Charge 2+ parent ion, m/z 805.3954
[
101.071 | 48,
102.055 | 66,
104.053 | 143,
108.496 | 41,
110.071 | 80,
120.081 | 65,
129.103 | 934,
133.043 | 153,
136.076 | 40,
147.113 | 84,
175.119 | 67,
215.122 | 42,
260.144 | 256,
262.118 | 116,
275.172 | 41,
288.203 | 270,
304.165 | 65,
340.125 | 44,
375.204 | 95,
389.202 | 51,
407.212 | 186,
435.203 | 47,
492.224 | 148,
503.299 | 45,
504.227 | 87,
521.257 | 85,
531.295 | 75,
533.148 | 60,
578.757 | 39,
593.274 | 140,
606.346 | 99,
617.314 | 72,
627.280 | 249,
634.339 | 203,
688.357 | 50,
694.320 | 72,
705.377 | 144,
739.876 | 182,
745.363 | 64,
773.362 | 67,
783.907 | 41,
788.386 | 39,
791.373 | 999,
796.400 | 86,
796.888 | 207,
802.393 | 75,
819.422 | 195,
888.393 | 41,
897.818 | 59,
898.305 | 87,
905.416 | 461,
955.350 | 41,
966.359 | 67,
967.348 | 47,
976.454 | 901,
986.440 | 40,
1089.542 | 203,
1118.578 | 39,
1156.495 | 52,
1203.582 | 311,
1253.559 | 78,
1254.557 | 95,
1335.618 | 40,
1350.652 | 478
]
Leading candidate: MKFNIANPTTGC[Carbamidomethyl]QK (prob. 99%)
Theoretical neutral mass: 1608.7752 Da; Mass error: +0.6 ppm; Matched intensity: 80%; Neutral mass: 1608.776 Da; Order not shown by the fragments: none
Matched peaks:
147.113,y1
275.172,y2
435.203,y3
492.224,y4
593.274,y5
694.320,y6
791.373,y7
905.416,y8
976.454,y9
1089.542,y10
1203.582,y11
1350.652,y12
739.876,y13 2+
260.144,b2
407.212,b3
521.257,b4
634.339,b5
705.377,b6
819.422,b7
1118.578,b10
1335.618,b12
129.103,y1-H2O
773.362,y7-H2O
888.393,y8-NH3
389.202,b3-H2O
504.227,b4-NH3
617.314,b5-NH3
688.357,b6-NH3
802.393,b7-NH3
606.346,a5
796.888,precursor-NH3 2+
262.118,int(FN)
375.204,int(FNI)
503.299,int(KFNI)
101.071,imm Q
104.053,imm M
120.081,imm F
133.043,imm C(cam)

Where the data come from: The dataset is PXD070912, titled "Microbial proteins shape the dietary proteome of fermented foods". Sample details: material: tempeh; extract: SDS lysate, S-Trap tryptic peptides. The enzyme used for digestion was trypsin. The spectra come from Orbitrap Exploris 480, and fragmentation was by HCD.